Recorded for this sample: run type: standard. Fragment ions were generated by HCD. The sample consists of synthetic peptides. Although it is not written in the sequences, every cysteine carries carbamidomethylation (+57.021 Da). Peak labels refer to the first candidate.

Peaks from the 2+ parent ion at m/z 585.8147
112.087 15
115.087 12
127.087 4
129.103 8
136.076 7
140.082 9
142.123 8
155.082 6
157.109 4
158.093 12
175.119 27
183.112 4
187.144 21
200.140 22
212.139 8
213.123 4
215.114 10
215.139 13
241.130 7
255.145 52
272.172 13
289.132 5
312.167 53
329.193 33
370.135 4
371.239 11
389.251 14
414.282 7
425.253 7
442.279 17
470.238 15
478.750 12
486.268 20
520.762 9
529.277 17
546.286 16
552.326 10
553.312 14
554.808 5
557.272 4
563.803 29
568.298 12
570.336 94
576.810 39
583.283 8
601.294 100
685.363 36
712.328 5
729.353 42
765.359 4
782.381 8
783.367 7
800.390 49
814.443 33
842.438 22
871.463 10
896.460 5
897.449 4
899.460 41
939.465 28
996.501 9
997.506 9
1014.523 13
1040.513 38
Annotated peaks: 112.087: imm R-NH3; 127.087: int(GP-CO); 155.082: int(GP); 157.109: y1-H2O; 158.093: y1-NH3; 175.119: y1; 187.144: a2; 215.139: b2; 255.145: y2-NH3; 272.172: y2; 312.167: y3-NH3; 329.193: y3; 371.239: b3; 425.253: y4-NH3; 442.279: y4; 470.238: y8-NH3²⁺; 478.750: y8²⁺; 486.268: b4; 520.762: y9-NH3²⁺; 529.277: y9²⁺; 553.312: y5-NH3; 570.336: y5; 576.810: parent-H2O²⁺; 583.283: b5-H2O; 601.294: b5; 685.363: y6; 712.328: b6-NH3; 729.353: b6; 782.381: y7-H2O; 783.367: y7-NH3; 800.390: y7; 814.443: a7; 842.438: b7; 871.463: a8; 899.460: b8; 939.465: y8-NH3; 1040.513: y9-NH3
Top candidate: LTRDDQLGPR
Probability correct: 99%
Modified residues: none | Molecular formula: C48H83N17O17 | Calculated monoisotopic mass: 1169.6153 Da | Mass error: -0.4 ppm | Intensity explained: 79% | Bonds covered: 9 of 9 | Observed mass: 1169.615 Da | Stretches of unproven order: none